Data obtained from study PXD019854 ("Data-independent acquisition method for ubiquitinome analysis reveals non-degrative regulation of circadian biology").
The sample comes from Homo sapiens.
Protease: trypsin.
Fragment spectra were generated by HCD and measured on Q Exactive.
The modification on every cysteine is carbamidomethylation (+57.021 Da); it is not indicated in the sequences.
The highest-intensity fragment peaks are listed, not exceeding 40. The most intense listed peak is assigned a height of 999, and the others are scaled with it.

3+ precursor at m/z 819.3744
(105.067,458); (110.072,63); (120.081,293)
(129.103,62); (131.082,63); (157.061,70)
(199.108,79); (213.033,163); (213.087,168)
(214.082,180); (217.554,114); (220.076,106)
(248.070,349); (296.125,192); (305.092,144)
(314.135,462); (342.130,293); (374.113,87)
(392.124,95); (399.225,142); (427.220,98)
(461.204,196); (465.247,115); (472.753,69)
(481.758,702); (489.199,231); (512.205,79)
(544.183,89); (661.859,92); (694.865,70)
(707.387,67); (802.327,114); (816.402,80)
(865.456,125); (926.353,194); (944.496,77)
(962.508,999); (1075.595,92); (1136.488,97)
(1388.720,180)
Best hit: SCGSSTPDEFPTDIPGTK(gg)GNFK (probable, 90%)
Modifications: a diglycine remnant of ubiquitin on K18
Formula: C104H158N28O39S
Calculated mass: 2455.0962 Da
Mass error: +2.1 ppm
Matched intensity: 73%
Bond coverage: 9 of 21
Species: Homo sapiens
Measured neutral mass: 2455.101 Da
Stretches of unproven order: S1-C2, S5-F10, P11-D13, G16-T17, G19-K22
Fragment ions: 962.508: y8, 481.758: y8²⁺, 314.135: TPD internal, 248.070: b2, 342.130: PDE internal, 120.081: Imm-F, 489.199: PDEF internal, 461.204: FPTD internal, 296.125: TPD-H2O internal, 1388.720: y12, 213.087: PD internal, 305.092: b3, 865.456: y7, 465.247: y4, 220.076: a2, 427.220: PTDI internal, 392.124: b4, 1075.595: y9, 374.113: b4-H2O, 199.108: TP internal, 944.496: y8-H2O, 694.865: y12²⁺, 472.753: y8-H2O²⁺, 707.387: y5, 129.103: y1-H2O